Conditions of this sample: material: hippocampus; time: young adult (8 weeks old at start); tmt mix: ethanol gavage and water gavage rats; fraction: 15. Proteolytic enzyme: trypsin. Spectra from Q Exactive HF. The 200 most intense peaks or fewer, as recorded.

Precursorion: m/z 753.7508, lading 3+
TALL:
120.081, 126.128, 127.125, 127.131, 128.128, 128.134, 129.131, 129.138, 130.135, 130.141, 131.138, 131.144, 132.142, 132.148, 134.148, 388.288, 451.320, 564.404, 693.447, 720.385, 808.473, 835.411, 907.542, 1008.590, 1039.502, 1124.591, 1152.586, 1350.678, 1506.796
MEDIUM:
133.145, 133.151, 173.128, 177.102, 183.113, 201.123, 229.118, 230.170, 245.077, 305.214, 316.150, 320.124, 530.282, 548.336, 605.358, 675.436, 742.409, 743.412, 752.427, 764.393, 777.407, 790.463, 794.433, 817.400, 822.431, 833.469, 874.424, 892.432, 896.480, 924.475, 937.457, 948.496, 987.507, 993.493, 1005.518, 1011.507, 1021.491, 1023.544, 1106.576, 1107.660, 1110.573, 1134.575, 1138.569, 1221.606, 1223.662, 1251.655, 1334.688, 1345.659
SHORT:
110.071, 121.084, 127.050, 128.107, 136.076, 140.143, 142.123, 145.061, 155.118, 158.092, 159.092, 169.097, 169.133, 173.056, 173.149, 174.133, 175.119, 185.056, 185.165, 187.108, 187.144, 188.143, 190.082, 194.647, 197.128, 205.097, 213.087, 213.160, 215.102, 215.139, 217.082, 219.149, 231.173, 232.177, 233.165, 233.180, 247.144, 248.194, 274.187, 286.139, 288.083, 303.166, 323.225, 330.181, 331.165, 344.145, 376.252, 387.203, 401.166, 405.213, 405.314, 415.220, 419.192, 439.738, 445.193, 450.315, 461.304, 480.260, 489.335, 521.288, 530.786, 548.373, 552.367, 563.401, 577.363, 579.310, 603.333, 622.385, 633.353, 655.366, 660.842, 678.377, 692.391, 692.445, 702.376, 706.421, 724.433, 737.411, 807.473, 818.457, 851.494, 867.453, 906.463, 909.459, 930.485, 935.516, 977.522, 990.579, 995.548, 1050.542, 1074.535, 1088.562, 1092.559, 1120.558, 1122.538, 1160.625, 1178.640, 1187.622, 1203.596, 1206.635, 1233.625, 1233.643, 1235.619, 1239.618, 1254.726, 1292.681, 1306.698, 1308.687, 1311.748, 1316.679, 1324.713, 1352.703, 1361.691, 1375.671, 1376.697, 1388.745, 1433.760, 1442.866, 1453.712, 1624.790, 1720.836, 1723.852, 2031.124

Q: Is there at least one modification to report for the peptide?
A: Yes. To be listed: a TMTpro tag on K5 and a TMTpro tag on K15.

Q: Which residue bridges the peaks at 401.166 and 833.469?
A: They sit 432.303 apart, and that matches lysine (K) with a TMTpro tag (residue mass 432.302).

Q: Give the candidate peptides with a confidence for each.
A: IDGDK[TMTpro]DGFVTVDELK[TMTpro]
Reliability: 99%

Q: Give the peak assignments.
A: [(451.32, "y1"), (564.40, "y2"), (693.45, "y3"), (808.47, "y4"), (907.54, "y5"), (1008.59, "y6"), (1107.66, "y7"), (1254.73, "y8"), (1311.75, "y9"), (2031.12, "y13"), (229.12, "b2"), (286.14, "b3"), (401.17, "b4"), (833.47, "b5"), (948.50, "b6"), (1005.52, "b7"), (1152.59, "b8"), (1251.66, "b9"), (1352.70, "b10"), (675.44, "y3-H2O"), (790.46, "y4-H2O"), (990.58, "y6-H2O"), (930.49, "b6-H2O"), (987.51, "b7-H2O"), (1134.58, "b8-H2O"), (1233.64, "b9-H2O"), (1334.69, "b10-H2O"), (1433.76, "b11-H2O"), (201.12, "a2"), (977.52, "a7"), (1124.59, "a8"), (1223.66, "a9"), (1324.71, "a10"), (145.06, "int. DG-CO"), (173.06, "int. DG"), (177.10, "int. GF-CO"), (187.11, "int. VD-CO"), (205.10, "int. GF"), (215.10, "int. VD"), (217.08, "int. DE-CO"), (219.15, "int. FV-CO"), (245.08, "int. DE"), (247.14, "int. FV"), (288.08, "int. DGD"), (316.15, "int. TVD"), (320.12, "int. DGF"), (344.15, "int. VDE"), (405.21, "int. GFVT"), (415.22, "int. VTVD"), (419.19, "int. DGFV"), (445.19, "int. TVDE"), (548.34, "int. DK[TMTpro]"), (605.36, "int. GDK[TMTpro]"), (720.39, "int. DGDK[TMTpro]"), (752.43, "int. K[TMTpro]DGF"), (120.08, "imm F"), (305.21, "whole tag"), (126.13, "reporter ion"), (127.13, "reporter ion"), (127.13, "reporter ion"), (128.13, "reporter ion"), (128.13, "reporter ion"), (129.13, "reporter ion"), (129.14, "reporter ion"), (130.14, "reporter ion"), (130.14, "reporter ion"), (131.14, "reporter ion"), (131.14, "reporter ion"), (132.14, "reporter ion"), (132.15, "reporter ion"), (133.15, "reporter ion"), (133.15, "reporter ion"), (134.15, "reporter ion"), (121.08, "imm F iso1")]

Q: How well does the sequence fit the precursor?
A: Since the calculated m/z is 753.7503, the error works out to +0.6 ppm.

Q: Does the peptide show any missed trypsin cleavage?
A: n = 1; after K5.